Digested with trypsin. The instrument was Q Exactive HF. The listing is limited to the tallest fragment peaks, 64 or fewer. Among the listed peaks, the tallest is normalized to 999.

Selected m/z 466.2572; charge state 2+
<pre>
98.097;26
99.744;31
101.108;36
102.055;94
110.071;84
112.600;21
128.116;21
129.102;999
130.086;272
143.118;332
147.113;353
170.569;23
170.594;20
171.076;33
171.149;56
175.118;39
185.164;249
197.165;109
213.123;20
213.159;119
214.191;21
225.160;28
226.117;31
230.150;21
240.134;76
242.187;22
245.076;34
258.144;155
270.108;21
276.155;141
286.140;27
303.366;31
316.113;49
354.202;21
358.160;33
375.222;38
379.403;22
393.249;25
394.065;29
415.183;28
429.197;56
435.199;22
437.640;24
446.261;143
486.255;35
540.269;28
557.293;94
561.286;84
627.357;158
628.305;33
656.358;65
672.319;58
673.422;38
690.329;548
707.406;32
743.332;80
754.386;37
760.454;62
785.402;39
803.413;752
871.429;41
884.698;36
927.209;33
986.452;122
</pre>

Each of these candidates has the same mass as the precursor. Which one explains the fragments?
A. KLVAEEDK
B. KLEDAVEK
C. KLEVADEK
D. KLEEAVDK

The answer is KLEDAVEK, option B.

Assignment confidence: 99%
Labelled peaks: 129.102: y1-18, 803.413: y7, 690.329: y6, 147.113: y1, 130.086: y1-17, 258.144: y2-18, 446.261: y4, 276.155: y2, 102.055: immonium E, 557.293: b5, 561.286: y5, 656.358: b6, 672.319: y6-18, 429.197: LEDA internal, 316.113: EDA internal, 785.402: b7, 375.222: y3, 101.108: a1, 486.255: b4, 245.076: ED internal, 358.160: LED internal, 225.160: b2-17, 415.183: EDAV internal, 540.269: b5-17, 286.140: DAV internal, 242.187: b2, 214.191: a2, 354.202: b3-17